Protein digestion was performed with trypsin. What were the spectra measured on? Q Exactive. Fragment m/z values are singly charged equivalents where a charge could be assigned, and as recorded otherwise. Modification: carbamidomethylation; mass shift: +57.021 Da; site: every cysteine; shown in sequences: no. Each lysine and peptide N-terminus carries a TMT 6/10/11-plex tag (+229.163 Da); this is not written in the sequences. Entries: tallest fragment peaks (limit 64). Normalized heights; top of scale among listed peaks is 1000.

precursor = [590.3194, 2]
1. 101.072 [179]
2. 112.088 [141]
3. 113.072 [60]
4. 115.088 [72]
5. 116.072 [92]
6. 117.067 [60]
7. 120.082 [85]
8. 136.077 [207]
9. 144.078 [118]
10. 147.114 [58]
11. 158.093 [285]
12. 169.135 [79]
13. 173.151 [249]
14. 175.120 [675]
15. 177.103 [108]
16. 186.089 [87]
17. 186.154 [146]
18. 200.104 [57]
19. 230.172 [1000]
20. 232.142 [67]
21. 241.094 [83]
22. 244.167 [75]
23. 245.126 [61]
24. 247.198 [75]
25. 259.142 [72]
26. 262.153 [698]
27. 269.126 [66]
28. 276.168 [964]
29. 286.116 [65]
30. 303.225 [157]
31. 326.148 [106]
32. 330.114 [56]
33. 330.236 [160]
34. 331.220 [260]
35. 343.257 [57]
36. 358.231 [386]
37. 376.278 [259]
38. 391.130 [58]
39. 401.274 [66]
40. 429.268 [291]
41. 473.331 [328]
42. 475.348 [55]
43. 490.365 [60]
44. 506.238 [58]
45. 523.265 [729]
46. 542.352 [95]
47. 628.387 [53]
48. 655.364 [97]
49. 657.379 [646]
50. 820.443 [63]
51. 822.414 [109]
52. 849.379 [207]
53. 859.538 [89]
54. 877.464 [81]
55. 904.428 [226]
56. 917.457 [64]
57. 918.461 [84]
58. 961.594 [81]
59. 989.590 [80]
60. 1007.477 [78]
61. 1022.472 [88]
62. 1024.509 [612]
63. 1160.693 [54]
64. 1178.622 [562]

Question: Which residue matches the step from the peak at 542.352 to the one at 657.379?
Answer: The spacing of 115.027 matches aspartate (D), whose residue mass is 115.027.

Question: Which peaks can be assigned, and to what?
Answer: 175.120 = y1 +R, 523.265 = y4 +YGQ, 822.414 = y7 +ALD, 358.231 = b1 +Q, 429.268 = b2 +A, 542.352 = b3 +L, 657.379 = b4 +D, 820.443 = b5 +Y, 877.464 = b6 +G, 158.093 = y1-NH3, 506.238 = y4-NH3, 330.236 = a1, 401.274 = a2, 101.072 = imm. Q, 112.088 = imm. R-NH3, 136.077 = imm. Y, 230.172 = tag ion

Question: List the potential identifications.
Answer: QALDYGQR
Conf.: very high, 99%